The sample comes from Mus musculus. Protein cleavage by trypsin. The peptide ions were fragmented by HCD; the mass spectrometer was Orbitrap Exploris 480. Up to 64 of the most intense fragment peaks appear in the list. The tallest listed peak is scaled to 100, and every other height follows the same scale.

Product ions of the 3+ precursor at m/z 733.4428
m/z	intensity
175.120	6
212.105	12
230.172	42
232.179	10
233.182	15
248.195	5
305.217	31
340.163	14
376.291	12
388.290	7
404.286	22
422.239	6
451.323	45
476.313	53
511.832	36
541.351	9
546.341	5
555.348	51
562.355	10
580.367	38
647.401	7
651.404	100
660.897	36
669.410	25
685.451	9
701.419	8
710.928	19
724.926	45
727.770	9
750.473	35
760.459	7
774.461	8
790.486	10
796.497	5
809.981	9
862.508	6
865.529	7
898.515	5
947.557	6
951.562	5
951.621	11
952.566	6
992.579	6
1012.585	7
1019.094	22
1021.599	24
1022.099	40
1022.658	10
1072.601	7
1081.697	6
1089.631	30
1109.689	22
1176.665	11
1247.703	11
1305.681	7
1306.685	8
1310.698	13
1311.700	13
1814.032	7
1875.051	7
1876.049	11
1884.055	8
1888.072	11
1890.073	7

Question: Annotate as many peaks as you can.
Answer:
* 451.32 = y1 +K(tmtpro)
* 580.37 = y2 +E
* 651.40 = y3 +A
* 750.47 = y4 +V
* 992.58 = y6 +NQ
* 1089.63 = y7 +P
* 1176.67 = y8 +S
* 1247.70 = y9 +A
* 404.29 = b1 +(tmtpro)-V
* 951.62 = b3 +K(tmtpro)D
* 476.31 = b3²⁺
* 1022.66 = b4 +A
* 511.83 = b4²⁺
* 1109.69 = b5 +S
* 555.35 = b5²⁺
* 660.90 = b7²⁺ +PN
* 724.93 = b8²⁺ +Q
* 774.46 = b9²⁺ +V
* 809.98 = b10²⁺ +A
* 562.36 = y2-H2O
* 1072.60 = y7-NH3
* 546.34 = b5-H2O²⁺
* 376.29 = a1
* 1081.70 = a5
* 727.77 = p-NH3³⁺
* 212.11 = internal-PN
* 340.16 = internal-PNQ
* 305.22 = cleaved tag

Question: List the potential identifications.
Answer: {"(tmtpro)-VK(tmtpro)DASPNQVAEK(tmtpro)": 0.99}

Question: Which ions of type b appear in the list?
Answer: b1, b3, b4, b5, b7, b8, b9 and b10.

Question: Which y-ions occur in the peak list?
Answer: y1, y2, y3, y4, y6, y7, y8 and y9.

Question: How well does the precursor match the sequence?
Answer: By calculation the m/z is 733.4369, which means an error of +8.1 ppm.

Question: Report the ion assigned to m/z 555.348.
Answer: The m/z 555.348 peak is b5²⁺, meaning the first 5 residues (VKDAS), charge 2+.